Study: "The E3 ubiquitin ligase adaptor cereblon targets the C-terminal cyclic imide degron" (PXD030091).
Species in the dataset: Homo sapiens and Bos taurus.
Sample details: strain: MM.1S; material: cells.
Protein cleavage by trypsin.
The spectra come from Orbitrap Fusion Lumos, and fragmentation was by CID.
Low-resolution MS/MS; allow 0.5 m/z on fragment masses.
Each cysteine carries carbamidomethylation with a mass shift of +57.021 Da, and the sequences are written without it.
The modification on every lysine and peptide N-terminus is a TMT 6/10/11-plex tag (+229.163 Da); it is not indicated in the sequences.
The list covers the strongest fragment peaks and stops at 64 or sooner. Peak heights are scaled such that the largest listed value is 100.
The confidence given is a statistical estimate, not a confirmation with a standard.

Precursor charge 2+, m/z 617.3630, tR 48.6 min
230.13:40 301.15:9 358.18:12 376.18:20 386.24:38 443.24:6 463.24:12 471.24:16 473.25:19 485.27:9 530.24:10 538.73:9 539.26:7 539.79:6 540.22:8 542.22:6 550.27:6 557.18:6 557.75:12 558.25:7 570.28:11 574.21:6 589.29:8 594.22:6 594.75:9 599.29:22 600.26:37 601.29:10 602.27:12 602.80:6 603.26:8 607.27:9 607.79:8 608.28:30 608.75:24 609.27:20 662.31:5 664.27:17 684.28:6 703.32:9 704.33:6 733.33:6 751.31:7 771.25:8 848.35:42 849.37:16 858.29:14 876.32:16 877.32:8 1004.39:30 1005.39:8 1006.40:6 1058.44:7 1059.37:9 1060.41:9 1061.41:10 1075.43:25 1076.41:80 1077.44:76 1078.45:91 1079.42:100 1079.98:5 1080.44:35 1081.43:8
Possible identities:
1. VGSPGGSSK | 0.98
Formula: C47[13C]8H94N12[15N]2O17
Precursor mass error: -1.3 ppm
From protein: Ventral anterior homeobox 2 (VAX2, E1BBM6)
Residues: 274-282
Observed mass: 1232.711 Da
Matched peaks: y7 at 848.35, b2 at 386.24, precursor-H2O(2+) at 608.28, a5 at 599.29, y1 at 376.18, b3 at 473.25, y5 at 664.27, y7 iso1 at 849.37, b8 at 858.29, y2 at 463.24, a2 or y1-H2O at 358.18, b4 at 570.28, y4 at 607.27, a1 at 301.15, b7 at 771.25, y4-H2O at 589.29, a4 at 542.22, b6 at 684.28, y3 at 550.27